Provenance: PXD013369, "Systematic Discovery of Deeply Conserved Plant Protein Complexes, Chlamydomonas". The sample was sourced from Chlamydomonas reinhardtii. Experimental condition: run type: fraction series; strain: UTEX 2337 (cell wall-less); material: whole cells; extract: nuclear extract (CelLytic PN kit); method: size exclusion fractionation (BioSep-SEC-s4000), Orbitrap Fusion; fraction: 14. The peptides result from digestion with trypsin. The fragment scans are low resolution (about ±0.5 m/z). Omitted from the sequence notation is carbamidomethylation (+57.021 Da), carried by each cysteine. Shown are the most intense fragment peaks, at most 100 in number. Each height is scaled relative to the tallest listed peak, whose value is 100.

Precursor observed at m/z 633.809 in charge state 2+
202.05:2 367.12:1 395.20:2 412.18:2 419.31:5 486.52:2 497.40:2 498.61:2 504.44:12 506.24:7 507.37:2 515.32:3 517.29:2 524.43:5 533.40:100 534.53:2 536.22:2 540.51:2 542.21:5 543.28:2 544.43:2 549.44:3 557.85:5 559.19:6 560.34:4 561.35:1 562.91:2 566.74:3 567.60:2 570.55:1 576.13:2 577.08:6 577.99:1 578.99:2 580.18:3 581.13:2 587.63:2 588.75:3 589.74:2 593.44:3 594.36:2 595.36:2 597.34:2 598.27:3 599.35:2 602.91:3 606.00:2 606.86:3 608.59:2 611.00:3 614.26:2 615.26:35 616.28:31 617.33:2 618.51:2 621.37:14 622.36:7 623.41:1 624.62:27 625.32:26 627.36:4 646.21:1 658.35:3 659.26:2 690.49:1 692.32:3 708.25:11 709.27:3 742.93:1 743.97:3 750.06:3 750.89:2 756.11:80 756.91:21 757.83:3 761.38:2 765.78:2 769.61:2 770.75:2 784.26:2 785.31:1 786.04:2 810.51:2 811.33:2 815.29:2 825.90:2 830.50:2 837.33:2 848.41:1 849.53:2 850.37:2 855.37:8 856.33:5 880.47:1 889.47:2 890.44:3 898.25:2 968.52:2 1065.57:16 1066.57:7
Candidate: NSPLFSDSPFR
Confidence: high
Competing matches: nothing close
PTMs: none | Formula: C57H83N15O18 | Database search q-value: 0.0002 | Organism: Chlamydomonas reinhardtii | Measured neutral mass: 1265.603 Da | Order not fixed by the main ion series: N1-S2, P3-L4, P9-R11
Ion assignments:
ion	m/z
b4	412.18
y3	419.31
y4	506.24
y4 iso1	507.37
y9²⁺	533.40
b5-NH3	542.21
b5-NH3 iso1	543.28
b5	559.19
y5	621.37
y5 iso1	622.36
p-H2O²⁺	624.62
y6	708.25
y6 iso1	709.27
y7	855.37
y7 iso1	856.33
y9	1065.57
y9 iso1	1066.57